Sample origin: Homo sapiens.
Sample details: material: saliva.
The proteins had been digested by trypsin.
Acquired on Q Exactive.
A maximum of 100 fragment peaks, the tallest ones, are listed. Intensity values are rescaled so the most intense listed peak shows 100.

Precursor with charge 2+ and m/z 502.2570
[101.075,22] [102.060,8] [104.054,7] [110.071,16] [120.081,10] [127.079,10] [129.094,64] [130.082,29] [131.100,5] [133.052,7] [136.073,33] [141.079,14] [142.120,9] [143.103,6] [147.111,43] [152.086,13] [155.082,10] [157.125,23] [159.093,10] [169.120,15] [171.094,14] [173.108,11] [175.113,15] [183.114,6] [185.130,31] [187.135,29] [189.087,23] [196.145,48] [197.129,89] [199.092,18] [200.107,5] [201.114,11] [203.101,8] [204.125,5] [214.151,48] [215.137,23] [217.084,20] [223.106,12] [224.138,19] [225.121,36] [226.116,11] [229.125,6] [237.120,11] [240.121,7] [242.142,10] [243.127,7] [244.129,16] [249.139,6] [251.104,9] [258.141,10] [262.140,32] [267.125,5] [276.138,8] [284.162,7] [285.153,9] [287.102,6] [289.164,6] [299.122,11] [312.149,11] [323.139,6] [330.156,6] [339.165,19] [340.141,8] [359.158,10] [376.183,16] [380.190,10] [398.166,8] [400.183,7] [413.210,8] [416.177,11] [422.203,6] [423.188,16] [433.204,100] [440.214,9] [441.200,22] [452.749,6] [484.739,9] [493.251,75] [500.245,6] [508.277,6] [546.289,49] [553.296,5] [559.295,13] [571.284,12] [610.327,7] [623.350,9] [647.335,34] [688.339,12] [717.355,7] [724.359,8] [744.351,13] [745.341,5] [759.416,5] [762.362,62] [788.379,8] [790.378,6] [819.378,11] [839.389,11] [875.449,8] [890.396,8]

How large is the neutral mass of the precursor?
Mass (neutral) 1002.499 Da, computed as (m/z − 1.00728) × 2.

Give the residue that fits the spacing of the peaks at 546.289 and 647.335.
A gap of 101.046 fits threonine (T), residue mass 101.048.

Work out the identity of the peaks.
147.11  y1 +K
262.14  y2 +D
376.18  y3 +N
433.20  y4 +G
546.29  y5 +L
647.34  y6 +T
762.36  y7 +D
875.45  y8 +L
244.13  y2-H2O
359.16  y3-NH3
416.18  y4-NH3
744.35  y7-H2O
745.34  y7-NH3
224.14  b2-H2O
225.12  b2-NH3
339.17  b3-H2O
440.21  b4-H2O
441.20  b4-NH3
553.30  b5-H2O
724.36  b7-H2O
839.39  b8-H2O
493.25  parent-H2O++
400.18  internal LGND

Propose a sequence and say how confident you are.
QLDTLGNDK
Confidence: 99%
Next best: none found

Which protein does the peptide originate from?
Keratin, type II cytoskeletal 4 (KRT4, P19013), residues 198 to 206.

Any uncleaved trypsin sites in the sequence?
It has none.

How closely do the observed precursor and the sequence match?
The theoretical m/z is 502.2564, which gives an error of +1.3 ppm.